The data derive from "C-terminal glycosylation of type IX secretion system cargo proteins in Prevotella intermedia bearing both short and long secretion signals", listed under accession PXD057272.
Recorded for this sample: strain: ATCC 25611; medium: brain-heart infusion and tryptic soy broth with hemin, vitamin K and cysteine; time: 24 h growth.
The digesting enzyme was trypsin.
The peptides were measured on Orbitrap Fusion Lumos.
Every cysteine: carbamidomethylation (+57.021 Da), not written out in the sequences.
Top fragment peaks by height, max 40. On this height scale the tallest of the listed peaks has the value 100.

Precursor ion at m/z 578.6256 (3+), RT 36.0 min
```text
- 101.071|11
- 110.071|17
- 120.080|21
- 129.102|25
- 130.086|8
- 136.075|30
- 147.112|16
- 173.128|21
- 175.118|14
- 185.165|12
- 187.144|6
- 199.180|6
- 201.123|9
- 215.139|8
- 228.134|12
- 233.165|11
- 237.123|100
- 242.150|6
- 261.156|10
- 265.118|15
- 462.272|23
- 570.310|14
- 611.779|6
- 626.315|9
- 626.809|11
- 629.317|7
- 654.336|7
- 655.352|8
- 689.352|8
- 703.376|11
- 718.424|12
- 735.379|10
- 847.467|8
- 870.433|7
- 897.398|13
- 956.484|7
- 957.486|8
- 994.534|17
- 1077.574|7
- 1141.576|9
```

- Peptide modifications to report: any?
  Yes, record oxidation on M6.

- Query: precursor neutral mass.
  The calculation (m/z − 1.00728) × 3 returns 1732.855 Da.

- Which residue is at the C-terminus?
  Lysine, i.e. K.

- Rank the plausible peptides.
  TYSLQM[+15.9949]FEGAKPAFK, 99%

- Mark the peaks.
  y_1 147.112, y_4 462.272, y_7 718.424, y_8 847.467, y_9 994.534, y_10 1141.576, y_13(2+) 735.379, b_2 265.118, y_1-H2O 129.102, y_1-NH3 130.086, y_10-CH4SO 1077.574, y_11-H2O(2+) 626.315, y_11-NH3(2+) 626.809, y_13-CH4SO(2+) 703.376, a_2 237.123, internal SL-CO 173.128, internal SL 201.123, internal LQ 242.150, immonium Q 101.071, immonium F 120.080, immonium Y 136.075

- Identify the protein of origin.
  S9 family peptidase (CUB97_08910, A0A2M8MAU8), residues 218 to 232 (shared; other genes: 14).